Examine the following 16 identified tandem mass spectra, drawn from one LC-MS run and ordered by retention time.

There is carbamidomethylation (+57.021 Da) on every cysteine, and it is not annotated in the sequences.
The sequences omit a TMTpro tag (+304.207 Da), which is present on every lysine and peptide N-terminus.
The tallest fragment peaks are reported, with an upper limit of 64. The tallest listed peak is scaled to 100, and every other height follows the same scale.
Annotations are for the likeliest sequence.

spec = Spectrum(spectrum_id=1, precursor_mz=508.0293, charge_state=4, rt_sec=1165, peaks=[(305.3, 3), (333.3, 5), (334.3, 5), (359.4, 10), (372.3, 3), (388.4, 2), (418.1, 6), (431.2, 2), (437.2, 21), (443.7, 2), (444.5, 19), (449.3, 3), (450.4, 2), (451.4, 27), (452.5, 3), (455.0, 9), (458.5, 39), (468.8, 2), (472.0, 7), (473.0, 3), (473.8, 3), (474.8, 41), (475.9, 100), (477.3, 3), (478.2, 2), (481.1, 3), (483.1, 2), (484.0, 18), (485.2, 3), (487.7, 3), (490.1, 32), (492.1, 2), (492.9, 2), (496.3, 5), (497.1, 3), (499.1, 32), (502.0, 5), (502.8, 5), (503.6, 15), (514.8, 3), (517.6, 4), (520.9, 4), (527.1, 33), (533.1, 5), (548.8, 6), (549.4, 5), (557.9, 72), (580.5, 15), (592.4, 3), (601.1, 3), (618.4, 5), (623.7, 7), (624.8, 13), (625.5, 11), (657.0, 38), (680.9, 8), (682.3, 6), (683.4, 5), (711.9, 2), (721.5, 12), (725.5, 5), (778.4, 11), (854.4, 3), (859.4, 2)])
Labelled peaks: 451.4 is y1, 580.5 is y2, 359.4 is y3^2, 437.2 is y9^3, 592.4 is b3, 721.5 is b4, 778.4 is b5, 458.5 is b6^2, 657.0 is b10^2, 527.1 is b12^3, 452.5 is y1 M+1
Sequence: SLSEGHPTAQHEK, 98%
Monoisotopic mass: 2028.0885 Da

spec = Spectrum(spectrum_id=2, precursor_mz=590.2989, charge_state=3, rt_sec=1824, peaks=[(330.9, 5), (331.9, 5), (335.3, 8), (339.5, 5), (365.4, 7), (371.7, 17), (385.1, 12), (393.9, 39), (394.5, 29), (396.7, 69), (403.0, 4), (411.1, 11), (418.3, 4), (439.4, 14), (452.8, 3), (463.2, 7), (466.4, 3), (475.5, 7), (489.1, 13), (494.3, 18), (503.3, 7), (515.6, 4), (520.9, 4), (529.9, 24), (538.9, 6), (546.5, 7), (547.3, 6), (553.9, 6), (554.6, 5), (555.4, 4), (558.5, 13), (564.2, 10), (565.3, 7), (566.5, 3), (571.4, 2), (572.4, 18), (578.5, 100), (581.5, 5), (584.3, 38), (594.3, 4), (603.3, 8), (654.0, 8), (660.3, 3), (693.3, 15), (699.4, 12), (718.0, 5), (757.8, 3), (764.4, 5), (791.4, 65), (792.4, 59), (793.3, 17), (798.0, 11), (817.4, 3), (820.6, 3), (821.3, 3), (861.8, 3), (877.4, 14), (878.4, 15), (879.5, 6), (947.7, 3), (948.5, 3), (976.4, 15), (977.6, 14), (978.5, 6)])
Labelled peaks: 335.3 is y2, 463.2 is y3, 564.2 is y4, 693.3 is y5, 764.4 is y6, 418.3 is b1, 475.5 is b2, 572.4 is b3, 817.4 is b6, 603.3 is b10^2, 654.0 is b11^2, 798.0 is b13^2, 494.3 is b8-18^2, 529.9 is b9-18^2, 584.3 is parent-18^3
Sequence: LGPSTGSTAETQCR, 90%
Monoisotopic mass: 1767.8746 Da

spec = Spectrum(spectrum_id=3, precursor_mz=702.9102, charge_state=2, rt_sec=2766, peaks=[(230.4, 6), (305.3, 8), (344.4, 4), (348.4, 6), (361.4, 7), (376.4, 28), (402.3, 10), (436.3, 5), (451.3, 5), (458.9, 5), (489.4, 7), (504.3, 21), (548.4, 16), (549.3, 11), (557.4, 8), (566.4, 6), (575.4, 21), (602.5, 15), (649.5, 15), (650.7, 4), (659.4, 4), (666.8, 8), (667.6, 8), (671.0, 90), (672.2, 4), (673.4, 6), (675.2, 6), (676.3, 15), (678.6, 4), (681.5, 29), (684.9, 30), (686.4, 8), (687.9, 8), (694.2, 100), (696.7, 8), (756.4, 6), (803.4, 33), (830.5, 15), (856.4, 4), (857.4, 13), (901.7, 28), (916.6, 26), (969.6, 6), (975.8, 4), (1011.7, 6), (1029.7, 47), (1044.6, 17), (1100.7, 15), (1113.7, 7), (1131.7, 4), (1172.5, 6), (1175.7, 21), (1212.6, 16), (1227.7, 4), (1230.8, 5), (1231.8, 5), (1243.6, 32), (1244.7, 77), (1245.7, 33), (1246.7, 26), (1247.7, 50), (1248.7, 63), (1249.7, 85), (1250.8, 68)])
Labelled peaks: 361.4 is y3, 489.4 is y4, 602.5 is y5, 830.5 is y7, 901.7 is y8, 451.3 is y8^2, 1029.7 is y9, 376.4 is b1, 504.3 is b2, 575.4 is b3, 803.4 is b5, 916.6 is b6, 1044.6 is b7, 1131.7 is b8, 1230.8 is b9, 344.4 is y3-17, 1011.7 is y9-18, 557.4 is b3-18, 686.4 is b4-18, 1113.7 is b8-18, 1212.6 is b9-18, 348.4 is a1, 676.3 is a4, 694.2 is parent-18^2
Sequence: AQAEVLQSVR, 99%
Monoisotopic mass: 1403.8057 Da

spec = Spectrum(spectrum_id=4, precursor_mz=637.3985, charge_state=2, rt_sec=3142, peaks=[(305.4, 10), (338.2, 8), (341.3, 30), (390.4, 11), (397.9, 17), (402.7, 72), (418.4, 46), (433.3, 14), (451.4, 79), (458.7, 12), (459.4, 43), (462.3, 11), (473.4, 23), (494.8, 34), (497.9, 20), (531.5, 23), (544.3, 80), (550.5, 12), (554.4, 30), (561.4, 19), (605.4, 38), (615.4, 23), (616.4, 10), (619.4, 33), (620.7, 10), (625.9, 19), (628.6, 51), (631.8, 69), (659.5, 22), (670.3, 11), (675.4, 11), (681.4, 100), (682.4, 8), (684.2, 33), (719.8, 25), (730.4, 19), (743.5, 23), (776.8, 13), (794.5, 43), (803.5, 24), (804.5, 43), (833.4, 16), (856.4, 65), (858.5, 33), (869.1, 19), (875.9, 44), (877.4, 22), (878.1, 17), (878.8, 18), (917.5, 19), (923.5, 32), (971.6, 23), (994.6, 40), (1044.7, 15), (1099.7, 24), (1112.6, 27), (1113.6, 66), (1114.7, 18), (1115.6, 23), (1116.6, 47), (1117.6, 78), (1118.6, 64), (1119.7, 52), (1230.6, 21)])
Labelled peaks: 544.3 is y4, 615.4 is y5, 743.5 is y6, 856.4 is y7, 418.4 is b1, 531.5 is b2, 659.5 is b3, 730.4 is b4, 858.5 is b5, 971.6 is b6, 1099.7 is b7, 390.4 is a1, 628.6 is parent-18^2, 616.4 is y5 M+1
Sequence: LLQAQIQR, 99%
Monoisotopic mass: 1272.7839 Da

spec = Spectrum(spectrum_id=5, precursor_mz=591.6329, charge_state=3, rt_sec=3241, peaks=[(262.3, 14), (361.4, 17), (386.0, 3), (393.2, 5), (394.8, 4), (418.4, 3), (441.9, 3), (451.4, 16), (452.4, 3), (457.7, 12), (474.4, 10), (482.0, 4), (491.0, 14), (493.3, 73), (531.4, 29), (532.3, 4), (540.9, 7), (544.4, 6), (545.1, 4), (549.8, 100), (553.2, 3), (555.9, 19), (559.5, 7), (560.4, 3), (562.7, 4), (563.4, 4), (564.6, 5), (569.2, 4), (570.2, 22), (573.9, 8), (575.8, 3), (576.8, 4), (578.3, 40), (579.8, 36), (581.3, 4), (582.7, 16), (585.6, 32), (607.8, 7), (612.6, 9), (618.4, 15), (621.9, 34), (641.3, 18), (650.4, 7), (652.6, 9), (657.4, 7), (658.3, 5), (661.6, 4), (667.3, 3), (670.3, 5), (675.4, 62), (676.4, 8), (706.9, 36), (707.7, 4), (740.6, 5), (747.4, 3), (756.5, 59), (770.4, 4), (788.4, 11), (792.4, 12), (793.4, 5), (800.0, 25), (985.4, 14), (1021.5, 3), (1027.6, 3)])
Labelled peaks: 262.3 is y2, 361.4 is y3, 474.4 is y4, 531.4 is y5, 618.4 is y6, 675.4 is y7, 788.4 is y8, 394.8 is y8^2, 661.6 is y13^2, 670.3 is b3, 457.7 is b5^2, 985.4 is b6, 493.3 is b6^2, 549.8 is b7^2, 578.3 is b8^2, 621.9 is b9^2, 650.4 is b10^2, 706.9 is b11^2, 756.5 is b12^2, 800.0 is b13^2, 581.3 is b2-18, 641.3 is b10-18^2, 585.6 is parent-18^3, 532.3 is y5 M+1, 676.4 is y7 M+1
Sequence: M[Oxidation]M[Oxidation]ADEALGSGLVSR, 99%
Monoisotopic mass: 1771.8769 Da

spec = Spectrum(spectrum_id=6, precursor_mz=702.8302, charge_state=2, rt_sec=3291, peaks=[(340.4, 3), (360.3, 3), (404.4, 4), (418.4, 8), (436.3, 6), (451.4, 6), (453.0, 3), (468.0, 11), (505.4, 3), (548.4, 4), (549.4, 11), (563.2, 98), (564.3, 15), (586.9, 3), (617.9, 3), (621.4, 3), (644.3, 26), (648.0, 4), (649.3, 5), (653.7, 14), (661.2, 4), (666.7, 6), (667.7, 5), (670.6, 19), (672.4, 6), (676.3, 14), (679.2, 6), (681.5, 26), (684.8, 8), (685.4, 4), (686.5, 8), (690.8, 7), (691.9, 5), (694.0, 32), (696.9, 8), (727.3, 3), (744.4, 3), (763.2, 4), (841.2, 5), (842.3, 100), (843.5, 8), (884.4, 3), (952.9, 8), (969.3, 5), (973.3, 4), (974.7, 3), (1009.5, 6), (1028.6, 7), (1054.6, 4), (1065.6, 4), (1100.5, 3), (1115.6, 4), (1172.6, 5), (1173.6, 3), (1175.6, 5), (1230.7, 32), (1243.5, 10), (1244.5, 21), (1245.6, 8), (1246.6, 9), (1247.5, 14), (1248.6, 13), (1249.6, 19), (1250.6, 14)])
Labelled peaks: 563.2 is y4, 841.2 is y6, 969.3 is y7, 436.3 is b1, 727.3 is b3, 842.3 is b4, 1028.6 is b5, 1115.6 is b6, 1230.7 is b7, 661.2 is y5-17, 694.0 is parent-18^2, 843.5 is b4 M+1
Sequence: MQYDWSDR, 99%
Monoisotopic mass: 1403.6464 Da

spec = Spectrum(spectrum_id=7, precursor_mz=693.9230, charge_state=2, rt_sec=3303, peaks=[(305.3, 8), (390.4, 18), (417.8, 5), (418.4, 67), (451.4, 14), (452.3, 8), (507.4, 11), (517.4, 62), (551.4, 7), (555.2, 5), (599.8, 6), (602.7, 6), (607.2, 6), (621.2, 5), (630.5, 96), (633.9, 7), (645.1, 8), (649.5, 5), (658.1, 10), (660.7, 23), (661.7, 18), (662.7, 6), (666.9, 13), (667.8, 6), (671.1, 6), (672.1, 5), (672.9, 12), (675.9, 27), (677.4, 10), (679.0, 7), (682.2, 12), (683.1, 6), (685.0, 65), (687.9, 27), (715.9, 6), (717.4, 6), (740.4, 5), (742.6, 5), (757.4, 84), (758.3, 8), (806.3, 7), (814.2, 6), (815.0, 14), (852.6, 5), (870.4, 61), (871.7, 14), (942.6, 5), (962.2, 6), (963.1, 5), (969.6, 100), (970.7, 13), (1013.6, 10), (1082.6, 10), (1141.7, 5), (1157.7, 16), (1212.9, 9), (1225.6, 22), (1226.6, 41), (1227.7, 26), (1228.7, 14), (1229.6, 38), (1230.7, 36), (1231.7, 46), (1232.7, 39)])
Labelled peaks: 757.4 is y7, 870.4 is y8, 969.6 is y9, 418.4 is b1, 517.4 is b2, 630.5 is b3, 942.6 is b6, 1013.6 is b7, 1141.7 is b8, 1212.9 is b9, 740.4 is y7-17, 852.6 is y8-18, 390.4 is a1, 602.7 is a3, 685.0 is parent-18^2, 758.3 is y7 M+1, 970.7 is y9 M+1
Sequence: LVLPSQAQAR, 99%
Monoisotopic mass: 1385.8315 Da

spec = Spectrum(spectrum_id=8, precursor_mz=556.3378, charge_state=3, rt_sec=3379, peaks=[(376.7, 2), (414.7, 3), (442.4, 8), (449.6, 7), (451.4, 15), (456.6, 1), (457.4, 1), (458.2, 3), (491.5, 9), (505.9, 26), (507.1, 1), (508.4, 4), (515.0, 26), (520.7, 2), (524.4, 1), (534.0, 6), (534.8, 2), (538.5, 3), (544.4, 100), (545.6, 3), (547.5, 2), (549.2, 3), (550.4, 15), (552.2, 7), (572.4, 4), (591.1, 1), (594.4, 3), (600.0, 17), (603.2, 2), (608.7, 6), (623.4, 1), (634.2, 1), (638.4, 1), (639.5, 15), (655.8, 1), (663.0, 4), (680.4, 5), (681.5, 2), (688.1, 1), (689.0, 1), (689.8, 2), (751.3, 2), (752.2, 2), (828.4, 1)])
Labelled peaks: 451.4 is y1, 639.5 is y3, 515.0 is b8^2, 505.9 is b8-18^2, 600.0 is b10-18^2, 550.4 is parent-18^3
Sequence: LGGPQASLSTK, 90%
Monoisotopic mass: 1665.9911 Da

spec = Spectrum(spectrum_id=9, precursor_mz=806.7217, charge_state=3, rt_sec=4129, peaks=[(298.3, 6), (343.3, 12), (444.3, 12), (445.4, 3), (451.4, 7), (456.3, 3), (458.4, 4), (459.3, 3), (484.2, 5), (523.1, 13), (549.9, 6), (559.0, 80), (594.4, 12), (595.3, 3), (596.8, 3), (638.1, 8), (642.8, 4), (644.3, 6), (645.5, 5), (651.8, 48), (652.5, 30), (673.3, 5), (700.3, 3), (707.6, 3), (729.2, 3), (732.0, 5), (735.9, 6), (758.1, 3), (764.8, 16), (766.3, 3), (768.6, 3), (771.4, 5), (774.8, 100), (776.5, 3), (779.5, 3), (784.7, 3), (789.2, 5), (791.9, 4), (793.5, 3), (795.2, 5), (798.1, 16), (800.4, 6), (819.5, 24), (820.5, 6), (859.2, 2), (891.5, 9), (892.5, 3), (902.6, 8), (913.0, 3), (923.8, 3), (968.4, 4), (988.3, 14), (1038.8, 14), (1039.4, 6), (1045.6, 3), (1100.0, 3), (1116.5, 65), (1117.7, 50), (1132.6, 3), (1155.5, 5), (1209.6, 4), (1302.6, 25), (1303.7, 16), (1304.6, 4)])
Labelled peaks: 343.3 is y3, 444.3 is y4, 644.3 is y6, 891.5 is y8, 1116.5 is y11, 559.0 is y11^2, 651.8 is y12^2, 800.4 is y15^2, 913.0 is y17^2, 594.4 is b3, 819.5 is b5, 1045.6 is b7, 764.8 is b12^2, 988.3 is b16^2, 1038.8 is b17^2, 1302.6 is y12 or b9, 445.4 is y4 M+1, 595.3 is b3 M+1, 820.5 is b5 M+1, 892.5 is y8 M+1, 1117.7 is y11 M+1
Sequence: GTMPQPEAWPGASCAETPAR, 90%
Monoisotopic mass: 2417.1429 Da

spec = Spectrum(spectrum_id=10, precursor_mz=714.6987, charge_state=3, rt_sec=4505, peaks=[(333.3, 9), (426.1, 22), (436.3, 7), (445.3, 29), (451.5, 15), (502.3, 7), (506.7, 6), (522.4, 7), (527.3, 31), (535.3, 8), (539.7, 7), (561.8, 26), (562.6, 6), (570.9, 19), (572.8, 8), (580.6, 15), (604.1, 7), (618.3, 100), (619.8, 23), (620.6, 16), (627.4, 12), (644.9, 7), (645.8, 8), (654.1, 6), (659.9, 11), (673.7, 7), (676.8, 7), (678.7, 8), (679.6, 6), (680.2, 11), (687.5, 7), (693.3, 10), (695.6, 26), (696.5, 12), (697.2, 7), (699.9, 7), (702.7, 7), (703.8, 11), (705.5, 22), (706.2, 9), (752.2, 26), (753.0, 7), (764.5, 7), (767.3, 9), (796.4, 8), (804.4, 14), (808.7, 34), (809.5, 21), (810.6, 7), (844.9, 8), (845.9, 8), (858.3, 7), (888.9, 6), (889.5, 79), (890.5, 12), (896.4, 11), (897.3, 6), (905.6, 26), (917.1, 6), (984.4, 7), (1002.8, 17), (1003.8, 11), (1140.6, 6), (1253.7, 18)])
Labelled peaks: 436.3 is y3, 535.3 is y4, 705.5 is y6, 889.5 is y8, 445.3 is y8^2, 1002.8 is y9, 796.4 is b4, 527.3 is b6^2, 1140.6 is b7, 1253.7 is b8, 627.4 is b8^2, 804.4 is b12^2, 687.5 is y6-18, 618.3 is b8-18^2, 844.9 is b13-18^2, 890.5 is y8 M+1, 1003.8 is y9 M+1
Sequence: ENTM[Oxidation]QESLPSGIVNFR, 90%
Monoisotopic mass: 2141.0748 Da

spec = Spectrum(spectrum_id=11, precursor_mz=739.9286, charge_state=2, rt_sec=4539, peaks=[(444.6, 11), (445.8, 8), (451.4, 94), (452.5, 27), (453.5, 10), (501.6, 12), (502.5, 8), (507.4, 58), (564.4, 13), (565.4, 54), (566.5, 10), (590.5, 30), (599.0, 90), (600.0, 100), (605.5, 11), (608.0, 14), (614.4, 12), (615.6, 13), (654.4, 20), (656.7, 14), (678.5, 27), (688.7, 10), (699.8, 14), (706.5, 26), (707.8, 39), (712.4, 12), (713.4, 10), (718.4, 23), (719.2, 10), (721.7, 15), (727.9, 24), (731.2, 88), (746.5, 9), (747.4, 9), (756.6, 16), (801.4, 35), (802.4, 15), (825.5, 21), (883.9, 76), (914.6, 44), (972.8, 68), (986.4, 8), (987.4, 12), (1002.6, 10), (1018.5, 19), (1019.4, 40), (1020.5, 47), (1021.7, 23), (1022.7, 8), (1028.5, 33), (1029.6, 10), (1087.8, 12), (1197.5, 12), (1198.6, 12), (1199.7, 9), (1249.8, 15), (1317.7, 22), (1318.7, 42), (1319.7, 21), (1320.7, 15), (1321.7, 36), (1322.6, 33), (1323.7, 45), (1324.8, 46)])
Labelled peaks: 451.4 is y1, 565.4 is y2, 678.5 is y3, 825.5 is y4, 972.8 is y5, 1087.8 is y6, 507.4 is b2, 654.4 is b3, 801.4 is b4, 914.6 is b5, 1028.5 is b6, 731.2 is parent-18^2, 452.5 is y1 M+1, 566.5 is y2 M+1, 802.4 is b4 M+1, 1029.6 is b6 M+1
Sequence: SDFFINK, 99%
Monoisotopic mass: 1477.8426 Da

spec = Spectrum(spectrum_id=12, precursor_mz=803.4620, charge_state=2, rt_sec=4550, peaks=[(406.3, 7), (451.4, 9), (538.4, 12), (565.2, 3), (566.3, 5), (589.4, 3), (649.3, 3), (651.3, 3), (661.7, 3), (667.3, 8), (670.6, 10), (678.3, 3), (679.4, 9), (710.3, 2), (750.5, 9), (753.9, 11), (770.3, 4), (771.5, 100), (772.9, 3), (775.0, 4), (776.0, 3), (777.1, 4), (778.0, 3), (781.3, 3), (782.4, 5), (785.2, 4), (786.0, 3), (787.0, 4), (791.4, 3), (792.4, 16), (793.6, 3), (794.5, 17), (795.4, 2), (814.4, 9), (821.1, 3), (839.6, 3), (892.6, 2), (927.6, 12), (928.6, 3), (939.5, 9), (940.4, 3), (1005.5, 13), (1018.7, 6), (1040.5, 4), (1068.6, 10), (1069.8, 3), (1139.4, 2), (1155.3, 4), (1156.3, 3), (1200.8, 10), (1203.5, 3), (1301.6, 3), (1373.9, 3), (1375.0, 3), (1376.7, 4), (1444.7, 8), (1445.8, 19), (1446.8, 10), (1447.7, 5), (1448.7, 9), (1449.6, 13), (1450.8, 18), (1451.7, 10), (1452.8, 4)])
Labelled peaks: 451.4 is y1, 538.4 is y2, 667.3 is y3, 814.4 is y4, 927.6 is y5, 1200.8 is y7, 406.3 is b1, 566.3 is b2, 679.4 is b3, 792.4 is b4, 939.5 is b5, 1068.6 is b6, 651.3 is a3, 794.5 is parent-18^2, 793.6 is b4 M+1, 928.6 is y5 M+1, 940.4 is b5 M+1
Sequence: TCILFESK, 99%
Monoisotopic mass: 1604.9093 Da

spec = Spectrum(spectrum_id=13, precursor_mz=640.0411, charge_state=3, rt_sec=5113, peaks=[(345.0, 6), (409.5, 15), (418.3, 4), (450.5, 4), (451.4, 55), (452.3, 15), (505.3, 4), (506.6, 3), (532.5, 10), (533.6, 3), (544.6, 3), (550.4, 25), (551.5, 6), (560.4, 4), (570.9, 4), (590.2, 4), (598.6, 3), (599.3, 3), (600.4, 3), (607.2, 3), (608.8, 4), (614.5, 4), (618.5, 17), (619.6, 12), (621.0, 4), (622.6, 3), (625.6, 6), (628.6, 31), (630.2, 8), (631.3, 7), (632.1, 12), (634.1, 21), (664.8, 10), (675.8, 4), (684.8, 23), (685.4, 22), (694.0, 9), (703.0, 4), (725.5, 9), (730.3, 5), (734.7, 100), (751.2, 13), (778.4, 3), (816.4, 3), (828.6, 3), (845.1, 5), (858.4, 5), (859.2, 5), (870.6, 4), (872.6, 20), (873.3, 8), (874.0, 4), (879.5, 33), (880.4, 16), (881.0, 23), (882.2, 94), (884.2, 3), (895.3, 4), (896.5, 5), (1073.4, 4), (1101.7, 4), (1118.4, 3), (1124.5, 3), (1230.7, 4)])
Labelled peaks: 532.5 is y4, 409.5 is y6^2, 751.2 is y13^2, 418.3 is b1, 505.3 is b2, 618.5 is b3, 828.6 is b5, 1101.7 is b8, 1230.7 is b9, 694.0 is b10^2, 872.6 is b13^2, 684.8 is b10-18^2, 634.1 is parent-18^3, 533.6 is y4 M+1
Sequence: ISLPLGSEERPFLR, 99%
Monoisotopic mass: 1917.1008 Da

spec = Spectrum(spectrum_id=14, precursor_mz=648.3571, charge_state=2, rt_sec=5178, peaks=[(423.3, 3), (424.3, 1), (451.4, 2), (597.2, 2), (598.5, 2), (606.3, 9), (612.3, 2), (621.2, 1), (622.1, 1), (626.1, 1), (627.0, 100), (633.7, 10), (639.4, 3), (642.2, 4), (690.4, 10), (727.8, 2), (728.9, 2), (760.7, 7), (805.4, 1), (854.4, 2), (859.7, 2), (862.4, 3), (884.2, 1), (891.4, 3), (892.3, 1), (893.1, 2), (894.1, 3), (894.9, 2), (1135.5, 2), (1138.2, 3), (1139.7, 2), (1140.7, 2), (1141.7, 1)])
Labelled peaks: 690.4 is y6, 606.3 is b2, 854.4 is b4, 639.4 is parent-18^2
Sequence: WDTFPLGR, 90%
Monoisotopic mass: 1294.6995 Da

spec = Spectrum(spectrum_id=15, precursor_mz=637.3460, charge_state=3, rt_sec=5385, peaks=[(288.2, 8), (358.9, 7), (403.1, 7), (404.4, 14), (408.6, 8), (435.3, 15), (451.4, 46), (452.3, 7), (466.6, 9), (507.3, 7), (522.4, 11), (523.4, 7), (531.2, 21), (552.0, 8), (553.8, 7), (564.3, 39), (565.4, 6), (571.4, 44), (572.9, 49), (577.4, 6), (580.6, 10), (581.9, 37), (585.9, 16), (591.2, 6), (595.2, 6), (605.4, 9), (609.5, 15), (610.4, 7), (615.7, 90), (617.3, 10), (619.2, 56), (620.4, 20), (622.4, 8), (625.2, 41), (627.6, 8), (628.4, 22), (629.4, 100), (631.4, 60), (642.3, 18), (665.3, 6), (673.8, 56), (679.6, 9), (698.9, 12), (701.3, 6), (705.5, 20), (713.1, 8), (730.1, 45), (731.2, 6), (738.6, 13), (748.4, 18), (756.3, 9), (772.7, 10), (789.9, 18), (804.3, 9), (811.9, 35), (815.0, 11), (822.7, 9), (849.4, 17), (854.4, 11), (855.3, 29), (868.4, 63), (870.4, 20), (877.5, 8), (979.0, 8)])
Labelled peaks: 288.2 is y2, 435.3 is y3, 564.3 is y4, 748.4 is y6, 849.4 is y7, 553.8 is y9^2, 705.5 is b4, 531.2 is b7^2, 581.9 is b8^2, 673.8 is b10^2, 738.6 is b11^2, 811.9 is b12^2, 868.4 is b13^2, 617.3 is y5-18, 522.4 is b7-18^2, 572.9 is b8-18^2, 629.4 is b9-18^2, 631.4 is parent-18^3, 565.4 is y4 M+1
Sequence: TVAEVQETLAEM[Oxidation]IR, 90%
Monoisotopic mass: 1909.0151 Da

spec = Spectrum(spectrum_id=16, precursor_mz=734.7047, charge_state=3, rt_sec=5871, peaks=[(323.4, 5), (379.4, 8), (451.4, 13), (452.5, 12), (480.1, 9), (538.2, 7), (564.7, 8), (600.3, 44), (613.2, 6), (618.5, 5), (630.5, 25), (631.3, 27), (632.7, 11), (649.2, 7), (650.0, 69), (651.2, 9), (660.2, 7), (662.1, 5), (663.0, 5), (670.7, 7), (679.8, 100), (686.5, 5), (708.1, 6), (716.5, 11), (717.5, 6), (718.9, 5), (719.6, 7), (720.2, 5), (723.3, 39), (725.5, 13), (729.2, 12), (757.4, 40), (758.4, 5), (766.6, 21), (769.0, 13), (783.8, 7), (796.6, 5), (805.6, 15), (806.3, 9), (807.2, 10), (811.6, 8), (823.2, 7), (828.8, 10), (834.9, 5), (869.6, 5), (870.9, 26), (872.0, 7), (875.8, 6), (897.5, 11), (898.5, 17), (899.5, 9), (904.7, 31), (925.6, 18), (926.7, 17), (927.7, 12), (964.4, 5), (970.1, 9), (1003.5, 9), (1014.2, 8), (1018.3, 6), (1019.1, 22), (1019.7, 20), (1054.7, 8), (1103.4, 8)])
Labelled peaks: 660.2 is y6, 757.4 is y7, 379.4 is y7^2, 904.7 is y8, 1003.5 is y9, 600.3 is b7^2, 650.0 is b8^2, 723.3 is b9^2, 758.4 is y7 M+1
Sequence: VCEFCQAVFPPSITSR, 90%
Monoisotopic mass: 2201.0934 Da

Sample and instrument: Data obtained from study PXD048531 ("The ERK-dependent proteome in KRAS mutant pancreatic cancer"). The sample under study is from Homo sapiens. The sample: material: cultured cells; health: pancreatic ductal adenocarcinoma (KRAS mutant); extract: total peptides (global proteome); multiplexed conditions: SCH772984 1 uM vs vehicle (DMSO), 1 h and 24 h; fraction: 16. Cleaved with trypsin. These are CID spectra acquired on Orbitrap Fusion Lumos. The fragment scans are low resolution (about ±0.5 m/z).